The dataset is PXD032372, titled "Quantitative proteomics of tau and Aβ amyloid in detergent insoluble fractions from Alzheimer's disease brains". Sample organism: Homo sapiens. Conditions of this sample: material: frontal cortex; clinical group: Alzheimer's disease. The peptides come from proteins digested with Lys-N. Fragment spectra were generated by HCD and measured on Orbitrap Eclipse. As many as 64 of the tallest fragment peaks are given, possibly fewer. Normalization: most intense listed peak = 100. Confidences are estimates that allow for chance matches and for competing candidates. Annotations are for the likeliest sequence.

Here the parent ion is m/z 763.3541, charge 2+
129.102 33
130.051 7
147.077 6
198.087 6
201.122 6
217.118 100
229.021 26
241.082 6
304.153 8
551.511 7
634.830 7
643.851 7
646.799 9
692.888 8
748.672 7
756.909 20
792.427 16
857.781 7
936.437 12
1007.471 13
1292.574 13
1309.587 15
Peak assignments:
217.118 → y2
304.153 → y3
936.437 → b8
1007.471 → b9
1309.587 → b12
1292.574 → b12-NH3
201.122 → int TV
Peptide call: KSTVEDFEANTSPT - 90%
Modified residues: none
Intensity explained: 49%
Backbone bonds with an ion: 4 of 13
Protein: Protein FAM171B (FAM171B, Q6P995)
Position in protein: 783-796
Residues the ladder does not order: K1-E8, N10-T11, P13-T14